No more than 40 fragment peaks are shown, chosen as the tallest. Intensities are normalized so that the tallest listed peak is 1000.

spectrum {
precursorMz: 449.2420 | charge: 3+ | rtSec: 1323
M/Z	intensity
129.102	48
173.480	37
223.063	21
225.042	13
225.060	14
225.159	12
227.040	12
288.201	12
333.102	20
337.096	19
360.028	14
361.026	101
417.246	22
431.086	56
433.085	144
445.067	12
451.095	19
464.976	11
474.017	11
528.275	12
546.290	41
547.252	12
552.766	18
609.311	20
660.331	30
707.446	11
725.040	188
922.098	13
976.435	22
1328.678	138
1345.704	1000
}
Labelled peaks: 288.201 [y2 +RL]; 417.246 [y3 +E]; 546.290 [y4 +E]; 660.331 [y5 +N]; 976.435 [y8 +SND]; 552.766 [y9 2+ +K]; 609.311 [y10 2+ +L]; 528.275 [y4-H2O]; 225.159 [b2-NH3]; 1345.704 [precursor]
Possible sequences:
1. KLKSNDNEERL - good
Theoretical neutral mass: 1344.6997 Da; Mass error: +3.3 ppm; Bonds covered: 7 of 10; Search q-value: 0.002; Species: Homo sapiens; Measured neutral mass: 1344.704 Da

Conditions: Organism: Homo sapiens. Recorded for this sample: run type: fraction series; strain: SK-N-MC expressing HLA-A*02:01; material: cells; health: Ewing sarcoma; treatment: untreated; extract: HLA class I peptides (bb7.2 immunoprecipitation); fraction: 1. These peptides were analyzed without prior protease digestion. The data come from Orbitrap Fusion.